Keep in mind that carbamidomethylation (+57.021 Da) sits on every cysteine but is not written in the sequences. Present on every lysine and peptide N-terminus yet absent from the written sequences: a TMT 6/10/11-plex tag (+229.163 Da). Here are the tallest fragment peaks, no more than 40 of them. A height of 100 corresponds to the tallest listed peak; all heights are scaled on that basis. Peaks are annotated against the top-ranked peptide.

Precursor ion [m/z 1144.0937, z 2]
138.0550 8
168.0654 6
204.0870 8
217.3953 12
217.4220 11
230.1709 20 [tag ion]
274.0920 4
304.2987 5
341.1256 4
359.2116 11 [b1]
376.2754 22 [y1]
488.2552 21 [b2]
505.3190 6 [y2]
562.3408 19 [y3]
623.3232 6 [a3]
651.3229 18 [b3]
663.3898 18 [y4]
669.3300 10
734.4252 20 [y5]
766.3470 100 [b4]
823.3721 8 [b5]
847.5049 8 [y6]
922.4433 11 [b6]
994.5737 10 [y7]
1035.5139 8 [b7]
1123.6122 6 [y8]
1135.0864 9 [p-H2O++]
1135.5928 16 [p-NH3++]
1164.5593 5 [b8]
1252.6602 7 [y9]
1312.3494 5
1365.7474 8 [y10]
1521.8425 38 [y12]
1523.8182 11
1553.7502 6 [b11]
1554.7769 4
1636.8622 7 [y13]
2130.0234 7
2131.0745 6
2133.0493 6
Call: EEYN[Deamidated]GVIEEFLATGEK
Estimated probability: 99%
Other candidates: n/a
Chemical formula: C97[13C]8H161N19[15N]2O35
Precursor error: +2.4 ppm
Cleavages seen: 15 of 15
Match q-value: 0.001
Organism: Rattus norvegicus
Residues whose order the peaks leave open: none

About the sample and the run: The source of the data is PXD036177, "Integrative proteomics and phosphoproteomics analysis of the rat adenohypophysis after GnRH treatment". Sampled organism(s): Rattus norvegicus. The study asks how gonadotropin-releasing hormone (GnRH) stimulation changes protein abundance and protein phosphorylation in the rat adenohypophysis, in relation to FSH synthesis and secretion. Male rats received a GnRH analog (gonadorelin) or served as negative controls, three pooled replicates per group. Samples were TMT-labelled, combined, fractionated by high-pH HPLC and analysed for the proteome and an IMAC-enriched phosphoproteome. Adenohypophysis lysed in 8 M urea, reduced, alkylated, trypsin digested, TMT labelled, high-pH reverse-phase fractionated, IMAC phosphopeptide enrichment; EASY-nLC 1200 nanoLC coupled to Q Exactive HF-X, DDA, MaxQuant. Sample details: material: adenohypophysis; multiplexed conditions: negative control and GnRH (gonadorelin) treated. Digested with trypsin. MS/MS fragmentation: HCD.